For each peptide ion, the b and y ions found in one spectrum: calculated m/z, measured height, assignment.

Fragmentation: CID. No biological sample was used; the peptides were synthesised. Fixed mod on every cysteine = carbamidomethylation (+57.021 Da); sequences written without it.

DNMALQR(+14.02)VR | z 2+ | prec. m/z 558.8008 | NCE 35
175.119 3 y1
230.077 5 b2
274.187 2 y2
343.227 1 y5++
361.118 3 b3
378.746 1 y6++
432.155 2 b4
444.304 3 y3
501.287 100 y8++
545.239 1 b5
685.447 1 y5
843.414 2 b7
942.483 6 b8

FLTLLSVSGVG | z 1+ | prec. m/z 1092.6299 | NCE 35
588.376 6 b5
675.408 2 b6
774.476 9 b7
832.477 4 y9
861.508 8 b8
918.529 17 b9
1017.598 100 b10

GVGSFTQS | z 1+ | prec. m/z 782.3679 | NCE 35
234.108 3 y2
301.151 2 b4
335.156 20 y3
448.219 18 b5
482.225 17 y4
549.267 30 b6
569.257 8 y5
626.278 41 y6
677.325 100 b7

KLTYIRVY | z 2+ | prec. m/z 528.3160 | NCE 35
242.186 9 b2
281.150 2 y2
343.234 2 b3
388.245 4 b6++
437.251 14 y3
464.269 2 y7++
506.297 6 b4
550.335 12 y4
619.381 3 b5
713.398 24 y5
775.482 2 b6
814.446 100 y6
927.530 61 y7

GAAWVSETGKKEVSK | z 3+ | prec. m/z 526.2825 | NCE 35
200.103 3 b3
359.727 1 y6++
386.182 7 b4
438.761 3 y8++
485.251 6 b5
503.282 2 y9++
546.798 23 y10++
596.333 100 y11++
689.372 49 y12++
715.867 4 b14++
724.891 68 y13++

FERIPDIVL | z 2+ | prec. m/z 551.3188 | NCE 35
231.170 5 y2
277.118 1 b2
433.219 2 b3
436.237 10 b7++
477.785 2 y8++
485.771 100 b8++
758.383 3 b6
871.467 21 b7
970.536 6 b8

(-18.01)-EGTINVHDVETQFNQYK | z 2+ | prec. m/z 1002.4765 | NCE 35
310.176 9 y2
383.193 19 b4
424.698 18 b8++
438.235 10 y3
474.233 4 b9++
497.235 31 b5
529.251 9 y8++
538.754 18 b10++
552.278 17 y4
578.785 7 y9++
589.278 5 b11++
596.304 57 b6
636.299 1 y10++
653.307 16 b12++
699.346 41 y5
704.828 68 y11++
726.841 6 b13++
733.363 35 b7
754.362 34 y12++
783.863 4 b14++
811.384 35 y13++
827.405 27 y6
847.892 21 b15++
848.390 71 b8
867.926 14 y14++
918.450 16 y15++
928.452 91 y7
929.424 63 b16++
946.961 53 y16++
947.458 73 b9
1057.495 73 y8
1076.501 62 b10
1156.563 61 y9
1177.548 15 b11
1271.590 80 y10
1305.607 43 b12
1408.649 100 y11
1452.675 23 b13
1507.718 14 y12
1566.718 11 b14
1621.760 6 y13
1694.777 24 b15
1857.840 8 b16

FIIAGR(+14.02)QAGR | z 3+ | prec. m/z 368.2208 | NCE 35
261.160 18 b2
329.691 5 y6++
421.751 100 y8++
478.293 3 y9++

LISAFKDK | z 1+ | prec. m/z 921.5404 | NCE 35
314.207 2 b3
385.245 4 b4
390.235 15 y3
532.313 25 b5
537.303 25 y4
608.340 16 y5
660.408 24 b6
695.372 57 y6
775.435 100 b7
808.456 5 y7

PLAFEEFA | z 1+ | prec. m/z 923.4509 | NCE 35
282.181 3 b3
366.166 2 y3
429.250 10 b4
495.209 2 y4
558.292 30 b5
642.277 9 y5
687.335 80 b6
713.314 3 y6
834.403 100 b7

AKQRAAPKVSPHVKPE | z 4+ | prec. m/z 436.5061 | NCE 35
148.060 3 y1
185.784 1 b5+++
200.139 3 b2
236.642 2 y4++
242.653 1 b4++
245.113 22 y2
278.172 5 b5++
305.171 10 y5++
313.690 12 b6++
317.535 1 b9+++
328.198 1 b3
340.866 2 y9+++
353.698 14 y6++
362.217 5 b7++
373.208 41 y3
378.896 4 b11+++
397.214 6 y7++
420.575 7 y12+++
424.583 57 b12+++
426.264 3 b8++
446.748 4 y8++
457.605 7 b13+++
472.277 18 y4
475.798 5 b9++
484.299 3 b4
500.304 13 b14+++
510.795 8 y9++
515.295 100 y14+++
519.314 9 b10++
532.655 15 b15+++
555.336 5 b5
557.993 14 y15+++
559.322 27 y10++
567.841 11 b11++
594.840 1 y11++
609.336 5 y5
626.373 10 b6
630.359 1 y12++
636.370 4 b12++
685.904 3 b13++
706.388 6 y6
708.410 1 y13++
749.952 2 b14++
793.420 2 y7
892.489 1 y8